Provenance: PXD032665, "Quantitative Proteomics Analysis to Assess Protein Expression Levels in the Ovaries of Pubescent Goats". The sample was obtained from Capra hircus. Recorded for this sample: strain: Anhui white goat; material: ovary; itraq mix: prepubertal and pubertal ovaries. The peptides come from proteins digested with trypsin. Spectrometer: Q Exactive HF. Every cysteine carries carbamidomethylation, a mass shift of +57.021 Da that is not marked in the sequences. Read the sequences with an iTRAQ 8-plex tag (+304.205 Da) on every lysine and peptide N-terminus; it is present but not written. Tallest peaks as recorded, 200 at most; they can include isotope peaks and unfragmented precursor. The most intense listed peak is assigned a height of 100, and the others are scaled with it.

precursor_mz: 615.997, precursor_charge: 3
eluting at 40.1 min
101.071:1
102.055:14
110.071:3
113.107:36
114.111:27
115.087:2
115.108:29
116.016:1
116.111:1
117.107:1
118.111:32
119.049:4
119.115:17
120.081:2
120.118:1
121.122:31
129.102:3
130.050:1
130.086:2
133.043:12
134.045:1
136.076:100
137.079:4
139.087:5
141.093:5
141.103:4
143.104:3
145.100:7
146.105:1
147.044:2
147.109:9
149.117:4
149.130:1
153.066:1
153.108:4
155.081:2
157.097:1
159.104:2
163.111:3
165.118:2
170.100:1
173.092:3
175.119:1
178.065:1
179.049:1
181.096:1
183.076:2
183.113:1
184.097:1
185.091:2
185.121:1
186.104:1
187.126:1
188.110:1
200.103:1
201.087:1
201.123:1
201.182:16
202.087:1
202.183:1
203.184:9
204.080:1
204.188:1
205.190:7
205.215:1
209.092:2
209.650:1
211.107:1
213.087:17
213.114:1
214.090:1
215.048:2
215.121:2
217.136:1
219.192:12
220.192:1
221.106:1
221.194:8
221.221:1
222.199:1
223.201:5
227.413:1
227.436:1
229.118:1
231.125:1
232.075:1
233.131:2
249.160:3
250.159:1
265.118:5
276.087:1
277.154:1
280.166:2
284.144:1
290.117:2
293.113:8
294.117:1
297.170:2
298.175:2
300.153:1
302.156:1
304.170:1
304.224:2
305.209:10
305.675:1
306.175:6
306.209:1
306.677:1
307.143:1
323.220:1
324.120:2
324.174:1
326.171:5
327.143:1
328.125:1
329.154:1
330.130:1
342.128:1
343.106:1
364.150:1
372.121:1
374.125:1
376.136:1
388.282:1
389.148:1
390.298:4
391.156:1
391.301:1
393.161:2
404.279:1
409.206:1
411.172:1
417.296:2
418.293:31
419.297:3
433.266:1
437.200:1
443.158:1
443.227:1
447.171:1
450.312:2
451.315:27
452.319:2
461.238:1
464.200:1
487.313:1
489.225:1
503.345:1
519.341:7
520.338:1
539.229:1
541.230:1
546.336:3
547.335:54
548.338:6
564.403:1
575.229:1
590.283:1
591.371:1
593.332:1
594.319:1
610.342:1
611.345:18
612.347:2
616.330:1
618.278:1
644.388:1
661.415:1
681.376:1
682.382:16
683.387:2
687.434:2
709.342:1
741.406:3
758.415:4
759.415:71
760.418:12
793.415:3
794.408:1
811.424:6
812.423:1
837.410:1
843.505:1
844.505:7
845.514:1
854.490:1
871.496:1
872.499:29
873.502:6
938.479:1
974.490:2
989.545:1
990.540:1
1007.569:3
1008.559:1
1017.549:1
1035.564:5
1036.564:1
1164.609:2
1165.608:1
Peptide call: LEPDLYEACK
Conf.: 99%
Modified residues: only the fixed ones | Explained intensity: 77% | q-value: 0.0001 | Precursor neutral mass: 1844.969 Da | Stretches of unproven order: none
Annotated peaks: 451.315 y1, 611.345 y2, 306.175 y2++, 682.382 y3, 811.424 y4, 974.490 y5, 418.293 b1, 547.335 b2, 644.388 b3, 759.415 b4, 872.499 b5, 1035.564 b6, 1164.609 b7, 593.332 y2-H2O, 594.319 y2-NH3, 793.415 y4-H2O, 741.406 b4-H2O, 854.490 b5-H2O, 1017.549 b6-H2O, 390.298 a1, 519.341 a2, 844.505 a5, 1007.569 a6, 173.092 int(EA-CO), 183.076 int(EA-H2O), 185.091 int(PD-CO), 201.087 int(EA), 201.123 int(DL-CO), 204.080 int(AC-CO), 213.087 int(PD), 229.118 int(DL), 232.075 int(AC), 249.160 int(LY-CO), 265.118 int(YE-CO), 277.154 int(LY), 293.113 int(YE), 324.120 int(EPD-H2O), 326.171 int(PDL), 342.128 int(EPD), 364.150 int(YEA), 618.278 int(PDLYE), 102.055 imm. E, 133.043 imm. C(cam), 136.076 imm. Y, 305.209 tag ion, 113.107 tag reporter, 114.111 tag reporter, 115.108 tag reporter, 116.111 tag reporter, 117.107 tag reporter, 118.111 tag reporter, 119.115 tag reporter, 120.118 tag reporter, 121.122 tag reporter, 134.045 imm. C(cam) M+1, 137.079 imm. Y M+1, 214.090 int(PD) M+1, 294.117 int(YE) M+1, 306.209 tag ion M+1, 306.677 y2++ M+1, 391.301 a1 M+1, 419.297 b1 M+1, 452.319 y1 M+1, 548.338 b2 M+1, 612.347 y2 M+1, 683.387 y3 M+1, 760.418 b4 M+1, 812.423 y4 M+1, 845.514 a5 M+1, 873.502 b5 M+1, 1036.564 b6 M+1, 1165.608 b7 M+1